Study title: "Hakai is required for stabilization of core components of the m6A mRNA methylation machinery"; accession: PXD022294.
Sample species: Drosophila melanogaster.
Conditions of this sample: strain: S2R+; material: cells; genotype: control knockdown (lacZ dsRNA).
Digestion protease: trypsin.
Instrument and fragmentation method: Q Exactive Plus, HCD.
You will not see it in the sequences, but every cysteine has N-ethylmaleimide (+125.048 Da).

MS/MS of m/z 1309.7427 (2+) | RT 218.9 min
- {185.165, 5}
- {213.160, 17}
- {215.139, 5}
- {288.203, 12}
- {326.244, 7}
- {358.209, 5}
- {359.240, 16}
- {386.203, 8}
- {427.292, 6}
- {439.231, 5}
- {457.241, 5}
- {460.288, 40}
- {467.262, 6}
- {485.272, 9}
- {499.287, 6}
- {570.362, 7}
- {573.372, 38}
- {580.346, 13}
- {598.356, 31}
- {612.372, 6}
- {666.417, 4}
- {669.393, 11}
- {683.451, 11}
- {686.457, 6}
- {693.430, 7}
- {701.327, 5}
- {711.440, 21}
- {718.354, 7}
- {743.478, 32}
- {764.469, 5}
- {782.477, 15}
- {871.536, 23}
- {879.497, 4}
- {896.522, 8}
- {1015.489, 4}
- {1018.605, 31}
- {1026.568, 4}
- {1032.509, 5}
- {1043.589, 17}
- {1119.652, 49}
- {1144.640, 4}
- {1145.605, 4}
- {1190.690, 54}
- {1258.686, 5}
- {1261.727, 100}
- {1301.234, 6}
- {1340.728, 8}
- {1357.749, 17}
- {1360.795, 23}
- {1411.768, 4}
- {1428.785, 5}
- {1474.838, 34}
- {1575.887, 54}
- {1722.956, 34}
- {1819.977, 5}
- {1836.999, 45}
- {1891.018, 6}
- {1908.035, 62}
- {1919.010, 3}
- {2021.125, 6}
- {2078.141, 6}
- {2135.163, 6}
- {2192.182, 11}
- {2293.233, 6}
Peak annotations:
| m/z | ion |
|---|---|
| 288.203 | y2 |
| 359.240 | y3 |
| 460.288 | y4 |
| 573.372 | y5 |
| 686.457 | y6 |
| 743.478 | y7 |
| 871.536 | y8 |
| 1018.605 | y9 |
| 1119.652 | y10 |
| 1190.690 | y11 |
| 1261.727 | y12 |
| 1360.795 | y13 |
| 1474.838 | y14 |
| 1575.887 | y15 |
| 1722.956 | y16 |
| 1836.999 | y17 |
| 1908.035 | y18 |
| 2021.125 | y19 |
| 2078.141 | y20 |
| 2135.163 | y21 |
| 2192.182 | y22 |
| 2293.233 | y23 |
| 213.160 | b2 |
| 326.244 | b3 |
| 427.292 | b4 |
| 598.356 | b7 |
| 711.440 | b8 |
| 782.477 | b9 |
| 896.522 | b10 |
| 1043.589 | b11 |
| 1144.640 | b12 |
| 1258.686 | b13 |
| 1357.749 | b14 |
| 1428.785 | b15 |
| 1819.977 | y17-NH3 |
| 1891.018 | y18-NH3 |
| 580.346 | b7-H2O |
| 693.430 | b8-H2O |
| 764.469 | b9-H2O |
| 879.497 | b10-NH3 |
| 1026.568 | b11-NH3 |
| 1340.728 | b14-NH3 |
| 1411.768 | b15-NH3 |
| 185.165 | a2 |
| 570.362 | a7 |
| 1301.234 | prec-NH3²⁺ |
| 215.139 | int(IT) |
| 386.203 | int(TNVA) |
Plausible peptides:
#1 VLITGGGIANFTNVAATFQGIITALR (confident)
PTMs: none; Chemical formula: C119H196N32O34; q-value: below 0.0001; Precursor neutral mass: 2617.471 Da; Order not fixed by the main ion series: V1-L2, L25-R26